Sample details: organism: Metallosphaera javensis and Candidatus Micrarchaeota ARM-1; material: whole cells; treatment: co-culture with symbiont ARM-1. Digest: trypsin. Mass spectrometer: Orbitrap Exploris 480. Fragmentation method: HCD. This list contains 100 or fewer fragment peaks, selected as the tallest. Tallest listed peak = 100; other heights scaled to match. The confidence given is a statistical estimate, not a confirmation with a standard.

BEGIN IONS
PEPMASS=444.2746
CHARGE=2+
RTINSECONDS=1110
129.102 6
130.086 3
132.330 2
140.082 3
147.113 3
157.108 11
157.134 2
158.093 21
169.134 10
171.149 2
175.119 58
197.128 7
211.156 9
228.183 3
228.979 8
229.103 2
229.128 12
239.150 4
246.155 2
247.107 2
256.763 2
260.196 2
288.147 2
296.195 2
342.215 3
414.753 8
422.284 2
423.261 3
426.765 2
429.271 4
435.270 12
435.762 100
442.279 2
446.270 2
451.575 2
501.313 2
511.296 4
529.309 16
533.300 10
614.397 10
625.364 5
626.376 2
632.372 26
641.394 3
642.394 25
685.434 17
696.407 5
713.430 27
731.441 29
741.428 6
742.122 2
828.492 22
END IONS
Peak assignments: 175.119 (y1); 246.155 (y2); 446.270 (y4); 533.300 (y5); 632.372 (y6); 731.441 (y7); 442.279 (b4); 529.309 (b5); 642.394 (b6); 713.430 (b7); 157.108 (y1-H2O); 158.093 (y1-NH3); 229.128 (y2-NH3); 342.215 (y3-NH3); 239.150 (b2-NH3); 511.296 (b5-H2O); 625.364 (b6-NH3); 696.407 (b7-NH3); 228.183 (a2); 501.313 (a5); 614.397 (a6); 685.434 (a7); 435.270 (precursor-H2O 2+); 435.762 (precursor-NH3 2+)
Proposed sequence: RVVSSLAR, confident
Modifications: none
Elemental formula: C37H70N14O11
Theoretical neutral mass: 886.5348 Da
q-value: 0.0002
Observed mass: 886.535 Da